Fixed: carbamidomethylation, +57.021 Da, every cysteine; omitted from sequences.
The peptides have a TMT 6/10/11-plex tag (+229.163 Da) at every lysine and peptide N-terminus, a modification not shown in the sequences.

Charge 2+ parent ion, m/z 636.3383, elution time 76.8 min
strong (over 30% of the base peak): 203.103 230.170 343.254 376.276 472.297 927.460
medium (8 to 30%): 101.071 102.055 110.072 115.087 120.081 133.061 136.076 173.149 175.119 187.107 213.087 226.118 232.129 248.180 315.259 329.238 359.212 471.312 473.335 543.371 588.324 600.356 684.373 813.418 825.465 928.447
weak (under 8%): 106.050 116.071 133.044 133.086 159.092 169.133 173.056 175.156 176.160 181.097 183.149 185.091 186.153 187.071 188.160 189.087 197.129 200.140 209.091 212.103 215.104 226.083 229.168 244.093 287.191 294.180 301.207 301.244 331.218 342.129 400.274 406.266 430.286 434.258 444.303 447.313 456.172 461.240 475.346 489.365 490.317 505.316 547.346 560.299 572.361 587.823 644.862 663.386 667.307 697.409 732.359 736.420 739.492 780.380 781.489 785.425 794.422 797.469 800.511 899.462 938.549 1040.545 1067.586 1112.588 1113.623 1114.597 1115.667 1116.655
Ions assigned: 133.061 = y1 | 232.129 = y2 | 359.212 = b1 | 472.297 = b2 | 684.373 = b4 | 813.418 = b5 | 927.460 = b6 | 1040.545 = b7 | 215.104 = y2-NH3 | 331.218 = a1 | 444.303 = a2 | 785.425 = a5 | 899.462 = a6 | 342.129 = int PDE | 456.172 = int PDEN | 102.055 = imm. E | 230.170 = cleaved tag
Assignment: EIPDENIVN
Confidence in the match: very high
Modifications: only the fixed ones; Precursor mass error: +1.0 ppm; Intensity explained: 35%; Cleavages seen: 7 of 8; Protein: Lipocalin/cytosolic fatty-acid binding domain-containing protein (LOC106781327, A0A9L0T441); Protein positions: 188-196; Observed mass: 1270.662 Da; Cleavage: one end was not made by the enzyme; Order not shown by the fragments: P3-D4

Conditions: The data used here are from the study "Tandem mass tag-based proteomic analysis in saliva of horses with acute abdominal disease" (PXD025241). Sample species: Equus caballus. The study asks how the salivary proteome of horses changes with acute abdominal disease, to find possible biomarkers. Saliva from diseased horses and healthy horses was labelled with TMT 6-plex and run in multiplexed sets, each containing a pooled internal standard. Experimental condition: material: saliva; mixed conditions: acute abdominal disease and healthy horses with pooled internal standard. Protease: trypsin. Acquisition instrument: Q Exactive Plus.